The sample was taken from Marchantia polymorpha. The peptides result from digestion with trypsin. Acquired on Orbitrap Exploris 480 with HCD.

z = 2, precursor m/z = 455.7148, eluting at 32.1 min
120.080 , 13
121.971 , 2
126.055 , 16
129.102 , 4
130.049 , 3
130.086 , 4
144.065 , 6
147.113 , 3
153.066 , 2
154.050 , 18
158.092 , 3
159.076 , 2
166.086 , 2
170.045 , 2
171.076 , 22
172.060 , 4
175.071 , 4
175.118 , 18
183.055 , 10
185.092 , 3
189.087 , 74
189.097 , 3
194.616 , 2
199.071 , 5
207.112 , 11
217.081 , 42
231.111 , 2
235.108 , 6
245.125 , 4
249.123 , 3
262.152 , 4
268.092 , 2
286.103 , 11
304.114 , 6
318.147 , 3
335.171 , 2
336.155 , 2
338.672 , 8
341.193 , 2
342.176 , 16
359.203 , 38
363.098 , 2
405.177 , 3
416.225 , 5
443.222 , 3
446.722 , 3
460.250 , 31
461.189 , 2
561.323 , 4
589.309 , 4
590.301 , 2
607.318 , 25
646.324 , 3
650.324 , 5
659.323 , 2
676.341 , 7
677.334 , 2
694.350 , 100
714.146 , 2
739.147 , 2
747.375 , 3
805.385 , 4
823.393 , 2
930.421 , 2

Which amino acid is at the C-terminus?
R (arginine).

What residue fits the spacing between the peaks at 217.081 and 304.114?
Gap 87.033: serine (S), residue mass 87.032.

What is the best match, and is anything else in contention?
SESFTPSR - firm, 99%

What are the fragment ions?
y(6) 694.350, a(2) 189.087, b(2) 217.081, y(3) 359.203, y(4) 460.250, y(5) 607.318, y(1) 175.118, y(3)-NH3 342.176, F immonium 120.080, int SF-CO 207.112, b(3)-H2O 286.103, y(6)-H2O 2+ 338.672, y(6)-H2O 676.341, b(3) 304.114, int SF 235.108, b(2)-H2O 199.071, y(7)-H2O 805.385, y(2)-NH3 245.125, y(5)-H2O 589.309, y(2) 262.152, y(4)-NH3 443.222, y(1)-NH3 158.092, int PS 185.092, int SFT-H2O 318.147, int FT 249.123, int FT-H2O 231.111, y(3)-H2O 341.193, int SFT 336.155, y(7) 823.393